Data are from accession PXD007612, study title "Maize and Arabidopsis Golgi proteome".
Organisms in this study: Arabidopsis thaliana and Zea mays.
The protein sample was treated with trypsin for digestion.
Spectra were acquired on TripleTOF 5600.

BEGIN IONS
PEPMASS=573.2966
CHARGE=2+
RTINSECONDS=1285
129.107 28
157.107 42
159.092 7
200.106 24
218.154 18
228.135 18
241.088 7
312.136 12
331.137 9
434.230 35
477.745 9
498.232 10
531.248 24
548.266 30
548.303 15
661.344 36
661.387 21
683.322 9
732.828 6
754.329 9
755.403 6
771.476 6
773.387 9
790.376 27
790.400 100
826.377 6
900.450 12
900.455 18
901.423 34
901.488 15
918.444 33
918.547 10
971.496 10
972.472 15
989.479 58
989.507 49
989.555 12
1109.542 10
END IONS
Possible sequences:
* GVAQEINSEAK, probability 99%
Monoisotopic mass: 1144.5724 Da; Precursor error: +5.4 ppm; Intensity explained: 61%; Bond coverage: 7 of 10; Precursor neutral mass: 1144.579 Da
Assignments: 129.107 (a2), 200.106 (int(AQ)), 218.154 (y2), 228.135 (b3), 434.230 (y4), 531.248 (y5-NH3), 548.266 (y5), 661.344 (y6), 773.387 (y7-NH3), 790.400 (y7), 900.450 (y8-H2O), 901.423 (y8-NH3), 918.444 (y8), 971.496 (y9-H2O), 972.472 (y9-NH3), 989.479 (y9)